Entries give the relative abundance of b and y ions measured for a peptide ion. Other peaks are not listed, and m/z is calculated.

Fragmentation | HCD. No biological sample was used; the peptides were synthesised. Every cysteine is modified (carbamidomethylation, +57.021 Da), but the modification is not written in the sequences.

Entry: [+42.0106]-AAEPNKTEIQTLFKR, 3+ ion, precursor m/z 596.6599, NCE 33
x=175.12 y=36 = y1, x=185.09 y=59 = b2, x=303.21 y=6 = y2, x=314.13 y=10 = b3
x=332.71 y=5 = y5^2+, x=450.28 y=19 = y3, x=563.37 y=24 = y4, x=568.33 y=8 = y9^2+
x=632.37 y=22 = y10^2+, x=664.41 y=47 = y5, x=689.40 y=14 = y11^2+, x=737.92 y=100 = y12^2+
x=792.47 y=34 = y6, x=837.96 y=9 = y14^2+, x=883.42 y=26 = b8, x=905.56 y=12 = y7
x=996.50 y=6 = b9, x=1034.60 y=14 = y8, x=1135.65 y=22 = y9

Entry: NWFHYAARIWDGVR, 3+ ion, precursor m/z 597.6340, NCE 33
x=175.12 y=11 = y1, x=301.13 y=19 = b2, x=331.21 y=41 = y3, x=446.24 y=2 = y4
x=448.20 y=8 = b3, x=486.77 y=3 = y8^2+, x=522.29 y=16 = y9^2+, x=580.29 y=2 = b9^2+
x=585.26 y=2 = b4, x=603.82 y=50 = y10^2+, x=632.32 y=3 = y5, x=672.35 y=75 = y11^2+
x=730.85 y=2 = b11^2+, x=745.40 y=4 = y6, x=745.89 y=100 = y12^2+, x=759.36 y=2 = b12^2+
x=838.93 y=4 = y13^2+

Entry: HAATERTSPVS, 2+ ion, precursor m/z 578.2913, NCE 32
x=209.10 y=69 = b2, x=280.14 y=6 = b3, x=302.17 y=8 = y3, x=427.71 y=7 = b8^2+
x=476.24 y=8 = b9^2+, x=525.77 y=27 = b10^2+, x=646.35 y=5 = y6, x=775.39 y=4 = y7
x=854.41 y=7 = b8, x=876.44 y=21 = y8, x=947.48 y=100 = y9, x=1018.52 y=73 = y10

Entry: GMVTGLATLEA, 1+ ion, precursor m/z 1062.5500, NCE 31
x=189.07 y=25 = b2, x=219.10 y=18 = y2, x=288.14 y=44 = b3, x=332.18 y=20 = y3
x=389.19 y=52 = b4, x=446.21 y=55 = b5, x=504.27 y=14 = y5, x=559.29 y=100 = b6
x=630.33 y=77 = b7, x=731.38 y=57 = b8, x=844.46 y=12 = b9

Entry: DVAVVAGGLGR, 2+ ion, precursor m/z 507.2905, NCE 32
x=175.12 y=4 = y1, x=215.10 y=69 = b2, x=232.14 y=3 = y2, x=286.14 y=100 = b3
x=315.19 y=2 = y7^2+, x=345.22 y=1 = y3, x=385.21 y=31 = b4, x=402.25 y=7 = y4
x=459.27 y=46 = y5, x=484.28 y=4 = b5, x=530.30 y=70 = y6, x=629.37 y=92 = y7
x=728.44 y=23 = y8, x=799.48 y=30 = y9

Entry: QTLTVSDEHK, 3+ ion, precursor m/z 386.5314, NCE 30
x=147.11 y=8 = y1, x=207.11 y=2 = y3^2+, x=230.11 y=6 = b2, x=264.62 y=3 = y4^2+
x=284.17 y=29 = y2, x=308.14 y=14 = y5^2+, x=343.20 y=4 = b3, x=357.67 y=5 = y6^2+
x=413.21 y=17 = y3, x=444.25 y=5 = b4, x=464.74 y=2 = y8^2+, x=528.24 y=21 = y4
x=615.27 y=100 = y5, x=714.34 y=19 = y6, x=815.39 y=14 = y7